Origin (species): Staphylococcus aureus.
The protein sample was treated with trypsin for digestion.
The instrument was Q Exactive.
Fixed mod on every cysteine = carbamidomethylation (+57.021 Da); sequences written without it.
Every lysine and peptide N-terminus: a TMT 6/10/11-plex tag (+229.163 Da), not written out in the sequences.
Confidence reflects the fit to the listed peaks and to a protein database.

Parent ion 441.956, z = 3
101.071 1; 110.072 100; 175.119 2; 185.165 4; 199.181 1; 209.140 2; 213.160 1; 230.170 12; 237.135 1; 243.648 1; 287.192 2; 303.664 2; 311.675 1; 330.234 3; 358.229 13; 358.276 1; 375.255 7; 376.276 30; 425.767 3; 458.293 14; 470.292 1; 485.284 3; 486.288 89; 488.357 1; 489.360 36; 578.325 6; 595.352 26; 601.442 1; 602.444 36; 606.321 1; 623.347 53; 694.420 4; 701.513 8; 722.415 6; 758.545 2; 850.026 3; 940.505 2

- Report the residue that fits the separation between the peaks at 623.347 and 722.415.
  A gap of 99.068 fits valine (V), residue mass 99.068.

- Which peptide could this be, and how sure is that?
  GAQHVIIK
Conf.: very high, 99%

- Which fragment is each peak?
  376.276 is y1, 489.360 is y2, 602.444 is y3, 701.513 is y4, 287.192 is b1, 358.229 is b2, 486.288 is b3, 623.347 is b4, 722.415 is b5, 606.321 is b4-NH3, 303.664 is b4-NH3++, 330.234 is a2, 458.293 is a3, 595.352 is a4, 694.420 is a5, 185.165 is int(VI-CO), 209.140 is int(HV-CO), 213.160 is int(VI), 237.135 is int(HV), 101.071 is immonium Q, 110.072 is immonium H, 230.170 is intact tag

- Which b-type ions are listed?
  b1, b2, b3, b4 and b5.